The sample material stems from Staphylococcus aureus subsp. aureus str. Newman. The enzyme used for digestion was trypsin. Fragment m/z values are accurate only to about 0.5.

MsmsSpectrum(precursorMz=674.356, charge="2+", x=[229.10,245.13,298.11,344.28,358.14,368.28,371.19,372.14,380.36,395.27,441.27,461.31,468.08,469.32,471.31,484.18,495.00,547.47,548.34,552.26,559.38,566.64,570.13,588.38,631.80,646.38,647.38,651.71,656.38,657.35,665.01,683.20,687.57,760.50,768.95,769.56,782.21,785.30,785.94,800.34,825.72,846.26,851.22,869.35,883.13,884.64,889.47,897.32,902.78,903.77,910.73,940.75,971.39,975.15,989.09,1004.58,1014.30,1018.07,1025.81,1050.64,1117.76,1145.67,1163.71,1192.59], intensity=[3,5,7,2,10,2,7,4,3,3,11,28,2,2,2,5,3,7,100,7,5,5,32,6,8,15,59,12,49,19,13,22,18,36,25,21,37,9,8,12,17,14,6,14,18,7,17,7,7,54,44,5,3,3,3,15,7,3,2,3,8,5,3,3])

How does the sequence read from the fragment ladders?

The neutral mass calculated from the precursor m/z 674.356 and charge 2+ is 1346.697 Da.

y ions in order from the C-terminus, measured from water plus a proton (19.018):
y? 298.11: +279.09 = an unresolved gap
y? 461.31: +163.20 = Y
y? 548.34: +87.03 = S
y? 647.38: +99.04 = V
y? 760.50: +113.12 = L/I
y? 889.47: +128.97 = E
y? 1004.58: +115.11 = D
y? 1117.76: +113.18 = L/I
Delta (MH+ - last y): 229.94 = possibly D + D, or E + T, or M + V

b ladder, starting at 1.007 for a proton, read from the N-terminus:
b? 344.28: +343.27 = an unresolved gap
b? 588.38: +244.10 = possibly D + E, or F + P, or L/I + M, or M(+15.99) + P
b? 800.34: +211.96 = possibly D + P, or L/I + V
b? 1050.64: +250.30 = possibly H + L/I, or S + Y
b? 1163.71: +113.07 = L/I
The gap from the last b ion to the whole peptide (MH+, less water) is 165.98, which corresponds to an unresolved gap

Putting the steps together: <gap 229.94>LDELVSYL<gap 165.98>. This is not a full sequence. I and L are not distinguished.

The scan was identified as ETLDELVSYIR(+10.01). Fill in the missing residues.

229.94 = ET (calculated 230.090)
165.98 = R(+10.01) (calculated 166.109)
The peptide's calculated mass is 1346.696 Da.

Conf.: confident
Ions assigned:
y2 298.11
b3 344.28
b4-H2O 441.27
y3 461.31
y4 548.34
y9²⁺ 559.38
b5 588.38
y5 647.38
y6 760.50
b7 800.34
y7 889.47
y8 1004.58
b9 1050.64
y9 1117.76
b10-H2O 1145.67
b10 1163.71